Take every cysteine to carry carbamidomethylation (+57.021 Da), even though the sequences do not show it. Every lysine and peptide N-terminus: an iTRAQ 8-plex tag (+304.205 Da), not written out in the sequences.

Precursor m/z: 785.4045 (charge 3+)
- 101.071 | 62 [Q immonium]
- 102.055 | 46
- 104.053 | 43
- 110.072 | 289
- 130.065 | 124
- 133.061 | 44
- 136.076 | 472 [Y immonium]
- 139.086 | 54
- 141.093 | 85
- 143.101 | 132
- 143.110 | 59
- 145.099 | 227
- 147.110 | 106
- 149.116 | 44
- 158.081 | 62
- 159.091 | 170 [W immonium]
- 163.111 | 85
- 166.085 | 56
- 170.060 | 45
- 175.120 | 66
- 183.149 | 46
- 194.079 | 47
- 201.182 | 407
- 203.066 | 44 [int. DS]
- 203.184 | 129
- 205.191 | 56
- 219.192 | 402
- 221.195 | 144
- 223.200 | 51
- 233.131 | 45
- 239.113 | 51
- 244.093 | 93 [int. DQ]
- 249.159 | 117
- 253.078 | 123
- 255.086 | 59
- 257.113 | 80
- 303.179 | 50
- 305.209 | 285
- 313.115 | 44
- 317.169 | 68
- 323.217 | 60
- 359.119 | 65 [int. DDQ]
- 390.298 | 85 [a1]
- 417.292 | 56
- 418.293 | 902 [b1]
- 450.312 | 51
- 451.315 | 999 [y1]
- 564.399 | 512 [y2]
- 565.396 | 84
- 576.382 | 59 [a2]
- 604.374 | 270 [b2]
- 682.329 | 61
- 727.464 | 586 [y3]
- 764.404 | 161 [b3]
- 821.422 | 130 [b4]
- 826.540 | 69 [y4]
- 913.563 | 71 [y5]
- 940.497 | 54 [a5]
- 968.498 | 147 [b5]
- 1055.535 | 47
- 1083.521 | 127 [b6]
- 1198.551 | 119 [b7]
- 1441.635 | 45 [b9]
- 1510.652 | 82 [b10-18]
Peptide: IWCGFDDQDSVYLK - 0.99
Mods: only the fixed ones; Precursor error: +1.8 ppm; Explained intensity: 56%; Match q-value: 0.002; Species: Penaeus vannamei; Observed mass: 2353.192 Da; Order not fixed by the main ion series: Q8-D9

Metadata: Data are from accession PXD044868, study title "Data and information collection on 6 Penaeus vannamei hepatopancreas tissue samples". organism=Penaeus vannamei. Recorded for this sample: material: hepatopancreas; treatment: white spot syndrome virus infection; time: 12 h post infection. The proteins were cleaved with trypsin. The instrument in this experiment was Q Exactive HF.